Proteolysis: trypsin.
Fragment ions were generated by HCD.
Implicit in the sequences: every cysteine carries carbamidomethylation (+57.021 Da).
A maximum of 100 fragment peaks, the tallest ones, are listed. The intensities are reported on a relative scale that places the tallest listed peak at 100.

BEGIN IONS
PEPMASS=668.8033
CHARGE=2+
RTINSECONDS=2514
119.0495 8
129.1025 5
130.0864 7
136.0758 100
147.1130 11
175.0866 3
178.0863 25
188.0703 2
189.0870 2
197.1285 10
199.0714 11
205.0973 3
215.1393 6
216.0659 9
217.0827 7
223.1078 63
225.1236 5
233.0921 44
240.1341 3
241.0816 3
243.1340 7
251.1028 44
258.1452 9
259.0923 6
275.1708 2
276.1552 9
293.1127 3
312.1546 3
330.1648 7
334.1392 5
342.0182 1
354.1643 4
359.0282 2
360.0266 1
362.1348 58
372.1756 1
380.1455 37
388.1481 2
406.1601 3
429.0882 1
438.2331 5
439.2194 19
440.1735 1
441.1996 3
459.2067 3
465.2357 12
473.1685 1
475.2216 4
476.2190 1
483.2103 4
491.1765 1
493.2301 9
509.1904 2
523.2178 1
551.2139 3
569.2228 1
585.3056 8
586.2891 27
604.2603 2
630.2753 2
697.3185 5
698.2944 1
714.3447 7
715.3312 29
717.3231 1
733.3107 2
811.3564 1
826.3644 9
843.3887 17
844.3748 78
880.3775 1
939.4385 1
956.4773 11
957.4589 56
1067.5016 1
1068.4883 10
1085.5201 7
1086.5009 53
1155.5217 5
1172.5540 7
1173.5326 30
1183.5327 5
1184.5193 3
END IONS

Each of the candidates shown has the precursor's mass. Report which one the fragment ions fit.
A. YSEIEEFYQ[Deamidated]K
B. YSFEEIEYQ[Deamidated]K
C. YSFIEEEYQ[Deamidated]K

Candidate A. Tally of matched b and y ions: 12 for A, 7 for B and 7 for C.

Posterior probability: 99%
Assignments:
  147.11 y1
  276.16 y2
  439.22 y3
  586.29 y4
  715.33 y5
  844.37 y6
  957.46 y7
  1086.50 y8
  1173.53 y9
  251.10 b2
  380.15 b3
  493.23 b4
  129.10 y1-H2O
  130.09 y1-NH3
  258.15 y2-H2O
  697.32 y5-H2O
  826.36 y6-H2O
  939.44 y7-H2O
  1068.49 y8-H2O
  1155.52 y9-H2O
  233.09 b2-H2O
  362.13 b3-H2O
  475.22 b4-H2O
  604.26 b5-H2O
  733.31 b6-H2O
  880.38 b7-H2O
  223.11 a2
  465.24 a4
  189.09 int SE-CO
  199.07 int SE-H2O
  215.14 int EI-CO
  217.08 int SE
  225.12 int EI-H2O
  241.08 int EE-H2O
  243.13 int EI
  259.09 int EE
  293.11 int YQ[Deamidated]
  312.15 int SEI-H2O
  330.16 int SEI
  354.16 int EIE-H2O
  372.18 int EIE
  388.15 int EEF-H2O
  406.16 int EEF
  459.21 int SEIE
  569.22 int EEFY
  136.08 Imm-Y